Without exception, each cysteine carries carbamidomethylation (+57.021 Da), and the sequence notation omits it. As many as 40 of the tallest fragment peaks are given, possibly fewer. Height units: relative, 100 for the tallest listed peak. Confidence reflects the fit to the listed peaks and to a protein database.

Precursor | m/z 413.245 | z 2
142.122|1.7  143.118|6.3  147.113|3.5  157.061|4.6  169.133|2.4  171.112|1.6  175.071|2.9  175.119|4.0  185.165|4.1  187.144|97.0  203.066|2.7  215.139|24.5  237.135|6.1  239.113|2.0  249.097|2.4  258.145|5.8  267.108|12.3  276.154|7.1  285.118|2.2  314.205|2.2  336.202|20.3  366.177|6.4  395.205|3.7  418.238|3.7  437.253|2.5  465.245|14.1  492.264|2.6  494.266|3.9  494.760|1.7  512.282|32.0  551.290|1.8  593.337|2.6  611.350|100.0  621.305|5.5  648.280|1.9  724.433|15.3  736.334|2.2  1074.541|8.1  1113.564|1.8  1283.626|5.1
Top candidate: TLVVHEK 99%
Modifications: none | Formula: C37H64N10O11 | Calculated monoisotopic mass: 824.4756 Da | Bond coverage: 5 of 6 | Taxon: Homo sapiens | Measured neutral mass: 824.475 Da
Marked peaks:
y5 611.350
a2 187.144
y4 512.282
b2 215.139
internal-VVH 336.202
y6 724.433
internal-VVHE 465.245
internal-HE 267.108
y2 276.154
internal-VHE 366.177
internal-VH 237.135
y2-H2O 258.145
y4-H2O 494.266
y3-H2O 395.205
y1 147.113
y5-H2O 593.337
internal-HE-H2O 249.097
b3 314.205
internal-HE-CO 239.113

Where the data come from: The sample was sourced from Homo sapiens. For digestion, trypsin was used. Spectrometer: Q Exactive.